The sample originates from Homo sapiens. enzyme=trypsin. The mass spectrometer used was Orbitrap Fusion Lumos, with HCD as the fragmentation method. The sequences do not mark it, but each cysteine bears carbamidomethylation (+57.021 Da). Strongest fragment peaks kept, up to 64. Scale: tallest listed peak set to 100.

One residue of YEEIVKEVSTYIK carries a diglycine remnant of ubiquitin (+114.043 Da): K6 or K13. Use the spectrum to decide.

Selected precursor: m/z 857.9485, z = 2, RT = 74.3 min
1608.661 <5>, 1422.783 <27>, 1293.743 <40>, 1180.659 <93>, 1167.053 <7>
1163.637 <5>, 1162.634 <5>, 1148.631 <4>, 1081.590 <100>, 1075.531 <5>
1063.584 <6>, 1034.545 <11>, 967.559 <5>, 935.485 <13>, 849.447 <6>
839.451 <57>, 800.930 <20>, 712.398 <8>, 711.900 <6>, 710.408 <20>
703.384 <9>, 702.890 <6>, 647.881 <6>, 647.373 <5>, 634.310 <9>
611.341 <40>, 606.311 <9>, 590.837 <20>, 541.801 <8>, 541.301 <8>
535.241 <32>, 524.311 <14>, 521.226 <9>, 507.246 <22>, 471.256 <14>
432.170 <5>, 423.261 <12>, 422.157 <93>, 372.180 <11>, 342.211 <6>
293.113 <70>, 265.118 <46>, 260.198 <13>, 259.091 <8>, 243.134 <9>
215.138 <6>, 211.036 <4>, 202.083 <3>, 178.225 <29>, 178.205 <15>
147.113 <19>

Evidence: y5 at 611.341, y6 at 710.408 and y7 at 839.451. Fits K6. Does not fit K13. The answer is K6, corresponding to YEEIVK[+114.0429]EVSTYIK.

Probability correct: 0.99
Fragment assignments: 147.113 (y1); 215.138 (int EI-CO); 243.134 (int EI); 259.091 (int EE); 260.198 (y2); 265.118 (a2); 293.113 (b2); 372.180 (int EEI); 422.157 (b3); 423.261 (y3); 471.256 (int VK[+114.0429]E); 507.246 (a4); 524.311 (y4); 535.241 (b4); 541.301 (y8 2+); 541.801 (y8 2+ M+1); 590.837 (y9 2+); 606.311 (a5); 611.341 (y5); 634.310 (b5); 647.373 (y10 2+); 702.890 (y11-H2O 2+); 703.384 (y11-NH3 2+); 710.408 (y6); 711.900 (y11 2+); 712.398 (y11 2+ M+1); 839.451 (y7); 1063.584 (y8-H2O); 1081.590 (y8); 1163.637 (y9-NH3); 1180.659 (y9); 1293.743 (y10); 1422.783 (y11)